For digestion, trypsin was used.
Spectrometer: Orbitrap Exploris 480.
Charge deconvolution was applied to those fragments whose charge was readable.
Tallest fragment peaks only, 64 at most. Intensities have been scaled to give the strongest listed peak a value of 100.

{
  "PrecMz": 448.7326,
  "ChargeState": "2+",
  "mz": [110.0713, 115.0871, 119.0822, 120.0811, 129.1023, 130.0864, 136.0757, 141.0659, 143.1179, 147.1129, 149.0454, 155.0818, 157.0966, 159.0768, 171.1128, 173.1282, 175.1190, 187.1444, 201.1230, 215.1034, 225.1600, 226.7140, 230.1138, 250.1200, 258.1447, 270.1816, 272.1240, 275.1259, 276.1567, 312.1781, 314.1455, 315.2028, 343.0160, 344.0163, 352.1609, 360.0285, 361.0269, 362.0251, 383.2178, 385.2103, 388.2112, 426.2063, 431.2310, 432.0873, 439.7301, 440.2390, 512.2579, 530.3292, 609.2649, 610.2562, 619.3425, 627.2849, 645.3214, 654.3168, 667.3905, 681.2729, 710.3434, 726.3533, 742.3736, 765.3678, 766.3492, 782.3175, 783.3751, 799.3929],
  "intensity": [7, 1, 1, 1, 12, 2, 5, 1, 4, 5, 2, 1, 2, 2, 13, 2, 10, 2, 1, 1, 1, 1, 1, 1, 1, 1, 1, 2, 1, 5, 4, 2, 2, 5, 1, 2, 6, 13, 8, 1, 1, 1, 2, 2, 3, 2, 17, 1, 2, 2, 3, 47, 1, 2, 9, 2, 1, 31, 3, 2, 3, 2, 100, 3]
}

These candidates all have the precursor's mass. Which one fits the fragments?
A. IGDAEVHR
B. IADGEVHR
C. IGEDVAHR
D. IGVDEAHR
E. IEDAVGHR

Answer: D
In terms of matched b and y ions, the counts are 5 for A, 3 for B, 6 for C, 11 for D and 3 for E.

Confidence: highly likely
Other contenders: LGVDEAHR [less likely]
Peak labels for the leading candidate:
Imm-H	110.0713
internal GV-CO	129.1023
a(2)	143.1179
internal GV	157.0966
b(2)	171.1128
y(1)	175.1190
internal VD	215.1034
b(3)	270.1816
internal GVD	272.1240
y(2)	312.1781
y(5)(2+)	314.1455
y(3)	383.2178
b(4)	385.2103
prec-H2O(2+)	439.7301
y(4)	512.2579
y(5)-NH3	610.2562
y(5)	627.2849
y(6)	726.3533
y(7)-H2O	765.3678
y(7)-NH3	766.3492
y(7)	783.3751